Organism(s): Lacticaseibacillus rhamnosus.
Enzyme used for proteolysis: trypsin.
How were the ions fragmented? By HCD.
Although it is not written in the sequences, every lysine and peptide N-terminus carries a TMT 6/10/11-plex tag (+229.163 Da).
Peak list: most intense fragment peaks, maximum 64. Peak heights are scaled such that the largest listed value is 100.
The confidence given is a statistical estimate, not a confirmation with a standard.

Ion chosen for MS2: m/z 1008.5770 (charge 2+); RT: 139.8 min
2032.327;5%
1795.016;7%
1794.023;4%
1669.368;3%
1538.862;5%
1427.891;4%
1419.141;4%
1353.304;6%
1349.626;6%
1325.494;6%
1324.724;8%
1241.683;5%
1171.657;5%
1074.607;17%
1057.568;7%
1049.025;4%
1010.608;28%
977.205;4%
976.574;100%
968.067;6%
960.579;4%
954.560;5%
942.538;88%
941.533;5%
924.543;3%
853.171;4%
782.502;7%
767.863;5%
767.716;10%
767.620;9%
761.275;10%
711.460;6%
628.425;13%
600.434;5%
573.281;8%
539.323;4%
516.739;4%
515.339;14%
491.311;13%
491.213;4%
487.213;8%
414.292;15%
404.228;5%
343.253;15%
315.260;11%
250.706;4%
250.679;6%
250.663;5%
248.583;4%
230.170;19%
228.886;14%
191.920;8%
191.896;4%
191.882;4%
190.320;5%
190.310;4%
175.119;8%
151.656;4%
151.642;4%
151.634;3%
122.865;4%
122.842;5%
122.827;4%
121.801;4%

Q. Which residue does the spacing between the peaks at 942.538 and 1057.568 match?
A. The residue mass of aspartate (D) is 115.027, which matches the gap of 115.030.

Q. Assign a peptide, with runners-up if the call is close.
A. LATLM(ox)ALDPQTLVTQR, 99%

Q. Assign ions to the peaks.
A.
175.12	y1
230.17	tag ion
315.26	a1
343.25	b1
404.23	y3
414.29	b2
515.34	b3
539.32	internal PQTLV
628.43	b4
711.46	b5-64
782.50	b6-64
942.54	y8
976.57	p-64^2
1010.61	b8-64
1057.57	y9
1074.61	b8
1171.66	b9
1241.68	y11
1324.72	y12-64
1538.86	y14-64

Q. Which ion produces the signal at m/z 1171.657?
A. The peak at m/z 1171.657 is the ion b9, which here means the first 9 residues (LATLMALDP), charge 1+.

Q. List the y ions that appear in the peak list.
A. y1, y3, y8, y9 and y11.

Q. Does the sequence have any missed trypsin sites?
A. No missed sites.